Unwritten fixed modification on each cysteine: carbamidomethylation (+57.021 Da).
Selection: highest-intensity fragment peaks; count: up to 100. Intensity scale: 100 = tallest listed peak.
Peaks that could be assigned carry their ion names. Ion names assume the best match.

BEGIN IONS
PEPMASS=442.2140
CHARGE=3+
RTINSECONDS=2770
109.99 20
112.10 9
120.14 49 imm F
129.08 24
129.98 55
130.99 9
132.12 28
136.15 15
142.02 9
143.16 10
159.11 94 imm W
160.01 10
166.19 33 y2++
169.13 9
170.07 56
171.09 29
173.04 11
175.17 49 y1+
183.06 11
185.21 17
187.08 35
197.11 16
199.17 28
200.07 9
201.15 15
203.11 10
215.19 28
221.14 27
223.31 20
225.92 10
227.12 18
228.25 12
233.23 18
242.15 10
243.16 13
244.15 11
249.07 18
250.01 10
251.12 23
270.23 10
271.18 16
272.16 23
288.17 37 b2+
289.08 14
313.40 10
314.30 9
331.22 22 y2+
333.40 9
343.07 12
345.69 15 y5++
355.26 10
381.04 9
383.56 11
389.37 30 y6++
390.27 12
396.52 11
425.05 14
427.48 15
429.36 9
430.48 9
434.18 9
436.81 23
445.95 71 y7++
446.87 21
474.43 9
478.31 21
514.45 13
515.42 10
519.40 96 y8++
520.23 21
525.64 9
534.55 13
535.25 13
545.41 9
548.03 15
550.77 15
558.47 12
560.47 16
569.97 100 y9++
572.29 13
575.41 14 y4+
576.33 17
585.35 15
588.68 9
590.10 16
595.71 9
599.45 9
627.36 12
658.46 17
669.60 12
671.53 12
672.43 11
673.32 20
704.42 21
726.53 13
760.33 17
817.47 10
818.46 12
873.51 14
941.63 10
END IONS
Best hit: WTFLSDEDRR
ID confidence: almost certain
Mass error: -0.4 ppm
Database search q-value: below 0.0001
Organism: Toxoplasma gondii
Neutral mass: 1323.620 Da
Order not shown by the fragments: E7-D8

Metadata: The sample under study is from Toxoplasma gondii. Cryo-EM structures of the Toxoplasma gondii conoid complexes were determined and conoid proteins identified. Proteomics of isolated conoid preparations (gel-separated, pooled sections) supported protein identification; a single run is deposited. The sample was digested using trypsin. The mass spectrometer used for acquisition was Orbitrap Eclipse. Fragment tolerance: 0.5 m/z.